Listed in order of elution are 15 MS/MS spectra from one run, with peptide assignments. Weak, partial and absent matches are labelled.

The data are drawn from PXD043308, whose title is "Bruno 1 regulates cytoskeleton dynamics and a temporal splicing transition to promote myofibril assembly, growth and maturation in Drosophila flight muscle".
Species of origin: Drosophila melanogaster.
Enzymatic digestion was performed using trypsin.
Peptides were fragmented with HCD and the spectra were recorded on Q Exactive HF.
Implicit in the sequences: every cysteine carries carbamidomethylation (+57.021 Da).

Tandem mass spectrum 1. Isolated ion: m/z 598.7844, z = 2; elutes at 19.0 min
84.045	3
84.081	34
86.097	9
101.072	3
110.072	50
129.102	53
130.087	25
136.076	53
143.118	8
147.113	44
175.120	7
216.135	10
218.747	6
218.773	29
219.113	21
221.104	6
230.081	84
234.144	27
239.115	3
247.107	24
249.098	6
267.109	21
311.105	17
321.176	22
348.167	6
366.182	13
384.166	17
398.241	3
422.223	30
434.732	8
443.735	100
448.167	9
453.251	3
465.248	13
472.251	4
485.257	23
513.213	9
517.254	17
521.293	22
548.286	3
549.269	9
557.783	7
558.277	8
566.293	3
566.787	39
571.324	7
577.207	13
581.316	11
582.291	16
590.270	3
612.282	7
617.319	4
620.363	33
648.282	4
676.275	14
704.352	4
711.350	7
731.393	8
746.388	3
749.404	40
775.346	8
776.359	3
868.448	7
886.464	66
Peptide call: YM[Oxidation]HEVVTSSK 99%
PTMs: oxidation on M2; Calculated mass: 1195.5543 Da; Cleavages seen: 9 of 9; Order not fixed by the main ion series: none
Assigned peaks:
443.735,y8²⁺
886.464,y8
129.102,y1-H2O
136.076,imm(Y)
110.072,imm(H)
147.113,y1
749.404,y7
566.787,prec-CH4SO²⁺
84.081,imm(K-NH3)
620.363,y6
422.223,y4
234.144,y2
130.087,y1-NH3
247.107,b2-CH4SO
485.257,y9-CH4SO²⁺
321.176,y3
521.293,y5
267.109,internal HE
311.105,b2
384.166,b3-CH4SO
517.254,y9²⁺
676.275,b5
465.248,internal HEVV
577.207,b4
216.135,y2-H2O
513.213,internal M[Oxidation]HEV
448.167,b3
731.393,y7-H2O
434.732,y8-H2O²⁺
775.346,b6
868.448,y8-H2O
711.350,b6-CH4SO
249.098,internal HE-H2O
648.282,a5
590.270,prec-NH3²⁺
84.045,imm(E-H2O)
239.115,internal HE-CO

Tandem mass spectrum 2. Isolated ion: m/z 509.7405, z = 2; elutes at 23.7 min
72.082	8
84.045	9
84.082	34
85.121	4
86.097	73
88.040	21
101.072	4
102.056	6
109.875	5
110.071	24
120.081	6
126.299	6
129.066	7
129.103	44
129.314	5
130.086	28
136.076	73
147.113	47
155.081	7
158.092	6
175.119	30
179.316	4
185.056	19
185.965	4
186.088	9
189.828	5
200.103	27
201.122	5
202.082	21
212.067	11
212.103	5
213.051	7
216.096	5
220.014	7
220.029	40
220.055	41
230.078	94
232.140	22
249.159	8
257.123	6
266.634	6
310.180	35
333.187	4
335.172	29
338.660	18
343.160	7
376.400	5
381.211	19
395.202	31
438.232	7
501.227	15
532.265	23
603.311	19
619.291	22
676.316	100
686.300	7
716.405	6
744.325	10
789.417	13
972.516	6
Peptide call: DNLGSHYGR 99%
PTMs: none; Calculated mass: 1017.4628 Da; Cleavages seen: 7 of 8; Order not fixed by the main ion series: D1-N2
Assigned peaks:
676.316,y6
230.078,b2
136.076,imm(Y)
86.097,imm(L/I)
395.202,y3
175.119,y1
110.071,imm(H)
532.265,y4
619.291,y5
232.140,y2
88.040,a1
202.082,a2
338.660,y6²⁺
501.227,prec-NH3²⁺
212.067,b2-H2O
213.051,b2-NH3
343.160,b3
158.092,y1-NH3
266.634,y4²⁺

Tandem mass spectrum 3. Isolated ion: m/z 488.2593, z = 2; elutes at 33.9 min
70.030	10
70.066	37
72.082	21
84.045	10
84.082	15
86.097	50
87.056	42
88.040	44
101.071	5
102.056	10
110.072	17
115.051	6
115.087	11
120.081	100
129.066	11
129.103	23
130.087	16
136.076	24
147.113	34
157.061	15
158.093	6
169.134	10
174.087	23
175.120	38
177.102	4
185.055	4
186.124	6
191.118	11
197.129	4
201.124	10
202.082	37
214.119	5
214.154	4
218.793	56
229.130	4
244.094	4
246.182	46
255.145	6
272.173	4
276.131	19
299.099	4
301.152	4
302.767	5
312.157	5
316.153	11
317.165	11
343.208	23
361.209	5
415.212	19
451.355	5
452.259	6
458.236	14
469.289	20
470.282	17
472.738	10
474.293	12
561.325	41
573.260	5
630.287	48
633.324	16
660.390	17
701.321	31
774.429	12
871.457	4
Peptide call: NSNVSLDVK 99%
PTMs: none; Calculated mass: 974.5033 Da; Cleavages seen: 7 of 8; Order not fixed by the main ion series: N1-S2
Assigned peaks:
86.097,imm(L/I)
246.182,y2
88.040,imm(D)
87.056,a1
561.325,y5
202.082,b2
147.113,y1
129.103,y1-H2O
174.087,a2
72.082,imm(V)
660.390,y6
130.087,y1-NH3
84.082,imm(K-NH3)
474.293,y4
774.429,y7
316.153,internal SLD
361.209,y3
185.055,b2-NH3
301.152,internal SNV
299.099,b3-NH3

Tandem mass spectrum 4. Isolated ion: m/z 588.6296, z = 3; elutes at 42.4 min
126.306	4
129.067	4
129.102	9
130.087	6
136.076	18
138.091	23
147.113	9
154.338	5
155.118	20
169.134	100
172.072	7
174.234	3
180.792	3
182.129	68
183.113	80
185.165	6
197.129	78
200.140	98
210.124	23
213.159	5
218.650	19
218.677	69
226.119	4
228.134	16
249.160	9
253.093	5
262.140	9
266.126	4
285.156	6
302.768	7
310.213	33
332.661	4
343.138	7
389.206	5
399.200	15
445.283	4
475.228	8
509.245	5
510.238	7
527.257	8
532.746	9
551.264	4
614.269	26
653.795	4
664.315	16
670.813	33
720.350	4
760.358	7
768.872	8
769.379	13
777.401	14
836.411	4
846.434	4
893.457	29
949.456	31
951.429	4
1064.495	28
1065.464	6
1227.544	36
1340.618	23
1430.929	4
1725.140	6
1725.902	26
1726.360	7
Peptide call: QVPVLYDGDLHQHDK 99%
PTMs: none; Calculated mass: 1762.8638 Da; Cleavages seen: 12 of 14; Order not fixed by the main ion series: Q1-V2, G8-D9
Assigned peaks:
169.134,internal VP-CO
200.140,a2
197.129,internal VP
1227.544,y10
670.813,y11²⁺
310.213,internal PVL
949.456,y8
1064.495,y9
614.269,y10²⁺
1340.618,y11
210.124,b2-H2O
136.076,imm(Y)
228.134,b2
664.315,y5
399.200,y3
777.401,y6
769.379,y13²⁺ iso1
147.113,y1
262.140,y2
129.102,y1-H2O
532.746,y9²⁺
475.228,y8²⁺
527.257,y4
768.872,y13²⁺
760.358,y6-NH3
510.238,y4-NH3
185.165,internal VL-CO
130.087,y1-NH3
509.245,y4-H2O
389.206,y6²⁺
253.093,internal HD
213.159,internal VL
332.661,y5²⁺
266.126,internal HQ
720.350,y12²⁺

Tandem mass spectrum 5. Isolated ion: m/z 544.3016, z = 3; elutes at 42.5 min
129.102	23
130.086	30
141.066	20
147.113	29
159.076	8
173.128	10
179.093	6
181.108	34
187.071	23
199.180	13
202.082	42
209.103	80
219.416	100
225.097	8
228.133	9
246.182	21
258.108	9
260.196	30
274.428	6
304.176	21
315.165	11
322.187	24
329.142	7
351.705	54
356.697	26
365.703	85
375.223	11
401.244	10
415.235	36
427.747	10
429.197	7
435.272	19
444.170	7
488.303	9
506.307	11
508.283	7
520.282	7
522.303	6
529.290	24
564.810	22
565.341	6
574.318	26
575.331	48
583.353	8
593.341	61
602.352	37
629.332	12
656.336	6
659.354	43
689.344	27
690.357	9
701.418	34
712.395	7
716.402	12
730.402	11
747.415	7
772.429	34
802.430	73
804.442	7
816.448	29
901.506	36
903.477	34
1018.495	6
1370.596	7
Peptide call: HAILASHVLDAEQVK 99%
PTMs: none; Calculated mass: 1629.8839 Da; Cleavages seen: 14 of 14; Order not fixed by the main ion series: none
Assigned peaks:
365.703,b7²⁺
209.103,b2
802.430,y7
593.341,b6
575.331,b6-H2O
415.235,b8²⁺
901.506,y8
181.108,a2
130.086,y1-NH3
147.113,y1
689.344,y6
356.697,b7-H2O²⁺
574.318,y5
322.187,b3
529.290,b10²⁺
129.102,y1-H2O
564.810,b11²⁺
246.182,y2
304.176,b3-H2O
141.066,internal AS-H2O
435.272,b4
629.332,b12²⁺
506.307,b5
730.402,b7
258.108,internal EQ
488.303,b5-H2O
228.133,internal QV
225.097,internal SH
159.076,internal AS
520.282,b10-H2O²⁺
712.395,b7-H2O
747.415,y14²⁺
429.197,internal LDAE
444.170,internal DAEQ
565.341,a6
Likely co-fragmented peptide: ADSDVNIDLK, charge 2, m/z 545.27; its peaks: b2 187.071, y2 260.196, y3 375.223, y5 602.352, y6 701.418, y7 816.448, y8 903.477

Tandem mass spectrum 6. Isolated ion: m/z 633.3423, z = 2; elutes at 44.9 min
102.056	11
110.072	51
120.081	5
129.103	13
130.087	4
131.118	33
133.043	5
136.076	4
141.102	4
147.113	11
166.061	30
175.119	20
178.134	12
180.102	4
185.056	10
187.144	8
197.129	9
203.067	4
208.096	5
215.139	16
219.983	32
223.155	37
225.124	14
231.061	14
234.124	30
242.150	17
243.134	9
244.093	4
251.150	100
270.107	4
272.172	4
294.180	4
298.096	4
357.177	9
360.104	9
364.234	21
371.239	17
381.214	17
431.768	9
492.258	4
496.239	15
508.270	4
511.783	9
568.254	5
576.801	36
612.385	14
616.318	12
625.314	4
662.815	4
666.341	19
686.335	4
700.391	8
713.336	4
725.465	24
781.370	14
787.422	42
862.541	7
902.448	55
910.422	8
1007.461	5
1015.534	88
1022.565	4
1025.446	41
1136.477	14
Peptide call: LHLDSGHLFAR 99%
PTMs: none; Calculated mass: 1264.6677 Da; Cleavages seen: 6 of 10; Order not fixed by the main ion series: G6-A10
Assigned peaks:
251.150,b2
1015.534,y9
902.448,y8
110.072,imm(H)
787.422,y7
223.155,a2
576.801,y10²⁺
364.234,b3
175.119,y1
185.056,internal DS-H2O
700.391,y6
120.081,imm(F)
508.270,y9²⁺
203.067,internal DS
Likely co-fragmented peptide: LQDEDGIDSFK, charge 2, m/z 633.80; its peaks: y1 147.113, b2 242.150, y2 294.180, b3 357.177, y3 381.214, y4 496.239, y7 781.370, y8 910.422, y9 1025.446

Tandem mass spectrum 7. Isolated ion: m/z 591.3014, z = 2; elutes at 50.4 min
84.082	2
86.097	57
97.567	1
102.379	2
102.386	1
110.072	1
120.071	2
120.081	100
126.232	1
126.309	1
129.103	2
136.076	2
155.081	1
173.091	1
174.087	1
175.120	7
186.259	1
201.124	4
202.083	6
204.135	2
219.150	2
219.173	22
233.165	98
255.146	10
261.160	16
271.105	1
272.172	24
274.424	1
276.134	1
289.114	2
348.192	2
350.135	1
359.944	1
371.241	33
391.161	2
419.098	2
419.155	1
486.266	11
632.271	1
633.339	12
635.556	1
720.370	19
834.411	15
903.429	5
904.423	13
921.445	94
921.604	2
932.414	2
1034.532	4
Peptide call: FISNSFDVPR 99%
PTMs: none; Calculated mass: 1180.5877 Da; Cleavages seen: 9 of 9; Order not fixed by the main ion series: none
Assigned peaks:
120.081,imm(F)
233.165,a2
921.445,y8
86.097,imm(L/I)
371.241,y3
272.172,y2
720.370,y6
261.160,b2
834.411,y7
904.423,y8-NH3
633.339,y5
486.266,y4
255.146,y2-NH3
175.120,y1
202.083,internal SN
903.429,y8-H2O
201.124,internal IS
1034.532,y9
289.114,internal SNS
348.192,b3
271.105,internal SNS-H2O
174.087,internal SN-CO
350.135,internal SFD

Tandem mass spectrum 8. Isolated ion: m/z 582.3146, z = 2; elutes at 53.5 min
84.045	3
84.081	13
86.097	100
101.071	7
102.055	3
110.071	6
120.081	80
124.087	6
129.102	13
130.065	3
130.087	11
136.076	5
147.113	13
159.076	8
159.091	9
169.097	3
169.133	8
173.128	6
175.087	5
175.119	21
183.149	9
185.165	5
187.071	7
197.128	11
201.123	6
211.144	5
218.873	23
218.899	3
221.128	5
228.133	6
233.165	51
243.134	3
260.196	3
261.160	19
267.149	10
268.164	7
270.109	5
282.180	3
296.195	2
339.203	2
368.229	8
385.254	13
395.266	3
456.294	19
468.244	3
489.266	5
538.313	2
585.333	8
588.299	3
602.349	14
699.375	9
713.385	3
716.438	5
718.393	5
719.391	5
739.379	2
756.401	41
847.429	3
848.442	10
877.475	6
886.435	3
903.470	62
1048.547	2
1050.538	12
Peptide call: IFFGNEAPIR 99%
PTMs: none; Calculated mass: 1162.6135 Da; Cleavages seen: 8 of 9; Order not fixed by the main ion series: P8-I9
Assigned peaks:
86.097,imm(L/I)
120.081,imm(F)
903.470,y8
233.165,a2
756.401,y7
175.119,y1
456.294,y4
261.160,b2
385.254,y3
1050.538,y9
183.149,internal PI-CO
699.375,y6
585.333,y5
368.229,y3-NH3
211.144,internal PI
102.055,imm(E)
169.097,internal AP
282.180,internal API
84.045,imm(E-H2O)
886.435,y8-NH3
739.379,y7-NH3

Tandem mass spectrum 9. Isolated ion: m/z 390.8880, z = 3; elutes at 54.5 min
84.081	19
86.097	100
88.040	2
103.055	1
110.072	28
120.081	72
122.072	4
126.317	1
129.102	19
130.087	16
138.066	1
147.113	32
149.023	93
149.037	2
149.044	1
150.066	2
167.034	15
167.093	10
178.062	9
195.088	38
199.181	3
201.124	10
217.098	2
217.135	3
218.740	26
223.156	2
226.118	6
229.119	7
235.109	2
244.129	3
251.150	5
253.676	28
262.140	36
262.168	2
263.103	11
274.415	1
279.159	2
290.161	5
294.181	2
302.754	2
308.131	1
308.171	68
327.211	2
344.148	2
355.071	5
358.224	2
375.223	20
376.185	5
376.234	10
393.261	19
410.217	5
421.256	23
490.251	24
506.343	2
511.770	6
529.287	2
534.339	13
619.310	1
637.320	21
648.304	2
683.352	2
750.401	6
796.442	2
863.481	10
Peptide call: LGHLIFDLDK 99%
PTMs: none; Calculated mass: 1169.6445 Da; Cleavages seen: 8 of 9; Order not fixed by the main ion series: G2-H3
Assigned peaks:
86.097,imm(L/I)
120.081,imm(F)
308.171,b3
195.088,internal GH
262.140,y2
147.113,y1
110.072,imm(H)
490.251,y4
421.256,b4
637.320,y5
375.223,y3
129.102,y1-H2O
393.261,a4
84.081,imm(K-NH3)
130.087,y1-NH3
534.339,b5
263.103,internal FD
863.481,y7
201.124,internal DL-CO
167.093,internal GH-CO
229.119,internal DL
750.401,y6
290.161,b3-H2O
376.185,internal IFD
251.150,internal HL
244.129,y2-H2O
506.343,a5
223.156,internal HL-CO
88.040,imm(D)
529.287,y9²⁺
344.148,internal DLD
235.109,internal FD-CO
796.442,b7
619.310,y5-H2O

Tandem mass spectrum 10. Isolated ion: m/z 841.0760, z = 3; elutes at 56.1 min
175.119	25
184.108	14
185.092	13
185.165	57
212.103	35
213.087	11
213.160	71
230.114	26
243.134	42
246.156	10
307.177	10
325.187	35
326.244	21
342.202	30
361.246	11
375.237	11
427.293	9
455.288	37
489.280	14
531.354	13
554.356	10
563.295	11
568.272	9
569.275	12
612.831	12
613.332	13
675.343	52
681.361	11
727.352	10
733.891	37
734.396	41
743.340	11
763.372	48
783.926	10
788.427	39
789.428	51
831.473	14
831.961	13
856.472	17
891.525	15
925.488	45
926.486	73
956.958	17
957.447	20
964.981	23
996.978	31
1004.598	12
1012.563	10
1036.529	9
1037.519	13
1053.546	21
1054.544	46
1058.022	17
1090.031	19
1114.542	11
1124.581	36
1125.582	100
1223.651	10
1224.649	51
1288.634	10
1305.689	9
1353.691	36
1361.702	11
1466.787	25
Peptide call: QTLWGLEHMHEM[Oxidation]GVGHMGLTIK 70%; else QTLWGLEHM[Oxidation]HEMGVGHMGLTIK 15%
Positional isomers that this scan does not fully resolve.
Assigned peaks for the leading candidate:
1224.649,y12-CH4SO
325.187,b3-H2O
212.103,b2-H2O
996.978,y18²⁺
230.114,b2
964.981,y18-CH4SO²⁺
1090.031,y19²⁺
856.472,y8
1058.022,y19-CH4SO²⁺
531.354,y5
569.275,b5-NH3
1361.702,y13-CH4SO
361.246,y3
213.087,b2-NH3
1288.634,y12
1012.563,y10

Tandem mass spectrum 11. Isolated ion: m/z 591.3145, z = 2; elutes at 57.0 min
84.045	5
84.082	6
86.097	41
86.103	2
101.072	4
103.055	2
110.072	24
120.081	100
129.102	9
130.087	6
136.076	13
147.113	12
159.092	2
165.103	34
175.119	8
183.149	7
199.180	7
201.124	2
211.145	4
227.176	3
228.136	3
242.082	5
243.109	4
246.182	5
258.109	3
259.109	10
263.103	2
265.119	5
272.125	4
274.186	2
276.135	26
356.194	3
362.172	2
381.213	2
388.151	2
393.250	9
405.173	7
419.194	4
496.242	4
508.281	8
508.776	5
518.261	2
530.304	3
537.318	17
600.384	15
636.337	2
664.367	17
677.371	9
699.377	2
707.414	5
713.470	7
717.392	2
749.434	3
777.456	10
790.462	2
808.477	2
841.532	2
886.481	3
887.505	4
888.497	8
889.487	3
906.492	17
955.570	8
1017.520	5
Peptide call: FQELGVDFVK 99%
PTMs: none; Calculated mass: 1180.6128 Da; Cleavages seen: 7 of 9; Order not fixed by the main ion series: F1-Q2, G5-V6
Assigned peaks:
120.081,imm(F)
86.097,imm(L/I)
276.135,b2
664.367,y6
906.492,y8
147.113,y1
777.456,y7
259.109,b2-NH3
129.102,y1-H2O
393.250,y3
508.281,y4
405.173,b3
130.087,y1-NH3
84.082,imm(K-NH3)
246.182,y2
84.045,imm(E-H2O)
508.776,y9-H2O²⁺
272.125,internal GVD
419.194,internal GVDF
101.072,imm(Q)
258.109,internal QE
388.151,b3-NH3
263.103,internal DF
362.172,internal VDF
518.261,b4

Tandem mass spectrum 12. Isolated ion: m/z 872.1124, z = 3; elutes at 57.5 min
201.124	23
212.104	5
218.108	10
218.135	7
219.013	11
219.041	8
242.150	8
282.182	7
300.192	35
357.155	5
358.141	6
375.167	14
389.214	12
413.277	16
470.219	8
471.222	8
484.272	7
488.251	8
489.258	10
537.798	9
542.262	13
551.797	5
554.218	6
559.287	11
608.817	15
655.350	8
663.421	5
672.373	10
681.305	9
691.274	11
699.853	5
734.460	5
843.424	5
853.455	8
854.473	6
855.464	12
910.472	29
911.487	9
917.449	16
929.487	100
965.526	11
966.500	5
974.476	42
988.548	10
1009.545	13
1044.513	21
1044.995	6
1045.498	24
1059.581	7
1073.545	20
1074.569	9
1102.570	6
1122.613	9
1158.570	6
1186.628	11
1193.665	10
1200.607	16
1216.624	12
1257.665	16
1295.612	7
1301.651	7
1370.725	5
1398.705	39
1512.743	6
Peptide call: SIVLLHACAHNPTGVDPTLEQWR 99%
PTMs: only the fixed ones; Calculated mass: 2613.3122 Da; Cleavages seen: 14 of 22; Order not fixed by the main ion series: S1-I2, C8-A9, G14-V15, P17-E20, Q21-R23
Assigned peaks:
929.487,y7
1398.705,y12
300.192,b3
201.124,b2
1044.513,y8
1200.607,y10
413.277,b4
608.817,b11²⁺
1216.624,b11
965.526,b9
489.258,y3
1301.651,y11
282.182,b3-H2O
1512.743,y13
1044.995,y18²⁺
699.853,y12²⁺
551.797,b10²⁺
212.104,internal NP
734.460,b7
663.421,b6
843.424,b16²⁺

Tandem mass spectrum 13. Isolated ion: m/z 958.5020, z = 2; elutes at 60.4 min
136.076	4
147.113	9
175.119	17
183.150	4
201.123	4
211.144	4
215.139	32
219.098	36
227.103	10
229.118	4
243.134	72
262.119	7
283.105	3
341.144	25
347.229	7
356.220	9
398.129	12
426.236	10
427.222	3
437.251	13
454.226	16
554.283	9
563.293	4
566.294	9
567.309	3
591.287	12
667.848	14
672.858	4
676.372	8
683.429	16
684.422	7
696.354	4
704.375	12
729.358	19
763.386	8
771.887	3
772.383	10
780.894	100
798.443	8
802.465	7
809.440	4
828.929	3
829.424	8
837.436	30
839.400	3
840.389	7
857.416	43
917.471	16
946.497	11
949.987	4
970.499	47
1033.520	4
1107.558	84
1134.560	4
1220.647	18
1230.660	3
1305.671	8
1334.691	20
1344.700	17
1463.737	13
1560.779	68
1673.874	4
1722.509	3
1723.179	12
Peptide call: IELPENLHIQYEYVR 99%
PTMs: none; Calculated mass: 1914.9840 Da; Cleavages seen: 12 of 14; Order not fixed by the main ion series: I1-E2, Y13-V14
Assigned peaks:
780.894,y12²⁺
1107.558,y8
243.134,b2
1560.779,y12
970.499,y7
857.416,y6
215.139,a2
837.436,y13²⁺
341.144,internal PEN
1334.691,y10
729.358,y5
1220.647,y9
175.119,y1
667.848,y10²⁺
1463.737,y11
437.251,y3
591.287,internal PENLH
704.375,internal PENLHI
946.497,b8
227.103,internal PE
772.383,y12-NH3²⁺
554.283,y8²⁺
566.294,y4
356.220,b3
840.389,y6-NH3
809.440,b7
949.987,prec-NH3²⁺
696.354,b6
183.150,internal LP-CO
1673.874,y13
136.076,imm(Y)
211.144,internal LP
828.929,y13-NH3²⁺
839.400,y6-H2O
771.887,y12-H2O²⁺

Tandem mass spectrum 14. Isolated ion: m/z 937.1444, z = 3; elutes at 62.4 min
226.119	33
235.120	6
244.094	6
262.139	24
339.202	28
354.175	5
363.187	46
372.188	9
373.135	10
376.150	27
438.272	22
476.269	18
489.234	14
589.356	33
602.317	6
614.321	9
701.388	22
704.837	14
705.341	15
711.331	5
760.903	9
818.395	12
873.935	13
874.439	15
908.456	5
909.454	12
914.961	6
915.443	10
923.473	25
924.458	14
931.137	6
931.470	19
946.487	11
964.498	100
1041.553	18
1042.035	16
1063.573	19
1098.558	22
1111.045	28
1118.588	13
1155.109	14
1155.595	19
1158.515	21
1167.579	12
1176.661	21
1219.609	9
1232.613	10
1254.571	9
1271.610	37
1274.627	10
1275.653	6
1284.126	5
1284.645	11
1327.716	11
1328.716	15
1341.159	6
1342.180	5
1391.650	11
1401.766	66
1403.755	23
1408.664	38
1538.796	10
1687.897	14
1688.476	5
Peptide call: KNEELNGCGGVIHPQLVPYDLLTDK 99%
PTMs: only the fixed ones; Calculated mass: 2808.4116 Da; Cleavages seen: 16 of 24; Order not fixed by the main ion series: G7-V11, P14-Q15, P18-D20, D24-K25
Assigned peaks:
964.498,y8
1401.766,y12
363.187,y3
1408.664,b13
1271.610,b12
589.356,y5
226.119,b2-NH3
339.202,internal PQL
1111.045,b20²⁺
376.150,internal PYD
923.473,b17²⁺
262.139,y2
701.388,y12²⁺
1098.558,y20²⁺
438.272,internal PQLV
1176.661,y10
1158.515,b11
931.470,prec-NH3³⁺
1063.573,y9
476.269,y4
1041.553,y19²⁺
874.439,b16²⁺ iso1
705.341,b13²⁺ iso1
704.837,b13²⁺
489.234,internal PYDL
1155.109,y21²⁺
873.935,b16²⁺
1167.579,b21²⁺
946.487,y8-H2O
1391.650,b13-NH3
373.135,internal NEE
1538.796,y13
1274.627,b23²⁺
372.188,b3
1254.571,b12-NH3
760.903,y13-H2O²⁺
1219.609,y22²⁺
614.321,b5
244.094,internal NE
602.317,internal PYDLL
1341.159,y24²⁺
235.120,internal HP
914.961,b17-NH3²⁺
931.137,prec-H2O³⁺
1275.653,y23-NH3²⁺
1284.126,y23²⁺
711.331,b6-NH3
354.175,b3-H2O

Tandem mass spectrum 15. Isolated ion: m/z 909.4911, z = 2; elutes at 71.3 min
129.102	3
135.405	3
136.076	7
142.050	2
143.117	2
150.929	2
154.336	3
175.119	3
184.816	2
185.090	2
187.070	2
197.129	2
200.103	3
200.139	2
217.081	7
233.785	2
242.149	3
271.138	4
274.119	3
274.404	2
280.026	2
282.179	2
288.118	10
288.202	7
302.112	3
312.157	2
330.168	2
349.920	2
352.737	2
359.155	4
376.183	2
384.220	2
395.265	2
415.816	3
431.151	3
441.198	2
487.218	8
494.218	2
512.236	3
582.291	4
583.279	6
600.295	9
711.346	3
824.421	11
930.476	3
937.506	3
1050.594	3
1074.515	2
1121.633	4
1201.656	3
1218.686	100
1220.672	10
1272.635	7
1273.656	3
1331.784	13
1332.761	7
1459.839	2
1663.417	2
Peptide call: TDAAQLPALIIQASSYR 99%
PTMs: none; Calculated mass: 1816.9683 Da; Cleavages seen: 12 of 16; Order not fixed by the main ion series: T1-D2, A13-Y16
Assigned peaks:
1218.686,y11
1331.784,y12
824.421,y7
288.118,b3
600.295,b6
487.218,b5
136.076,imm(Y)
217.081,b2
583.279,y5
271.138,internal AAQ
359.155,b4
582.291,b6-H2O
1121.633,y10
175.119,y1
200.103,internal AQ
1050.594,y9
937.506,y8
711.346,y6
242.149,internal QL
1201.656,y11-NH3
1459.839,y13
282.179,internal LPA
395.265,internal LPAL
187.070,internal DA